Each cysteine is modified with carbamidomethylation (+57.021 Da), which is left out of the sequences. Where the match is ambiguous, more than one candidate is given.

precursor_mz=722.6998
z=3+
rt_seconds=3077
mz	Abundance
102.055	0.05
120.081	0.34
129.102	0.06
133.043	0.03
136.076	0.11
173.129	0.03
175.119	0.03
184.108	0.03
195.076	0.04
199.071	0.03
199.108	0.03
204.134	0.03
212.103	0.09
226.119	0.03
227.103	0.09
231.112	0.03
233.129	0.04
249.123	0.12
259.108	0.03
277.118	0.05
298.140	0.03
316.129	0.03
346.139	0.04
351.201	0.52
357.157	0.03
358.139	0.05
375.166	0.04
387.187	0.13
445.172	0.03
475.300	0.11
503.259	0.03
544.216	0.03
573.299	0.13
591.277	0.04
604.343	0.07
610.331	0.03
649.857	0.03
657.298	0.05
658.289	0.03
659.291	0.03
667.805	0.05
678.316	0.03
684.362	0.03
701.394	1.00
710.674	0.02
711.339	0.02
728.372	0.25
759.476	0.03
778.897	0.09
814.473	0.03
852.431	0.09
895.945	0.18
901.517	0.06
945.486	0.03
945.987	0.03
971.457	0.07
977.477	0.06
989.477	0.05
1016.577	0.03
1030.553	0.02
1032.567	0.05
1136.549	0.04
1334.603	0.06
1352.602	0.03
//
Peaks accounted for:
102.055 → a(1)
120.081 → F immonium
129.102 → y(1)-H2O
199.108 → PE-CO internal
227.103 → PE internal
249.123 → a(2)
259.108 → b(2)-H2O
277.118 → b(2)
298.140 → PEA internal
316.129 → b(3)-H2O
351.201 → y(6)²⁺
475.300 → y(4)
544.216 → b(5)-H2O
604.343 → y(5)
657.298 → b(6)-H2O
658.289 → b(6)-NH3
667.805 → b(12)-H2O²⁺
684.362 → y(6)-NH3
701.394 → y(6)
814.473 → y(7)
901.517 → y(8)
945.486 → y(17)²⁺
945.987 → y(17)²⁺ M+1
971.457 → b(9)-H2O
989.477 → b(9)
1030.553 → y(9)
1136.549 → b(10)
1334.603 → b(12)-H2O
1352.602 → b(12)
ID: EFGNNLKDAFESIPEATRK
Probability: 0.90
Mods: none
Molecular formula: C95H148N26O32
Monoisotopic mass: 2165.0753 Da
Precursor mass error: +1.0 ppm
Backbone bonds with an ion: 8 of 18
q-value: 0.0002
Protein match: Apolipoprotein C-I (APOC1, P0DM82)
Protein's organism: Felis catus
Observed mass: 2165.078 Da

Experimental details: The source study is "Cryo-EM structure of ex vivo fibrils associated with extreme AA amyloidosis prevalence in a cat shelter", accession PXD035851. The sample under study is from Felis catus. Sample details: strain: domestic short hair; material: kidney; health: AA amyloidosis with renal failure; setting: animal shelter. enzyme=trypsin. Instrument = Q Exactive; fragmentation = HCD.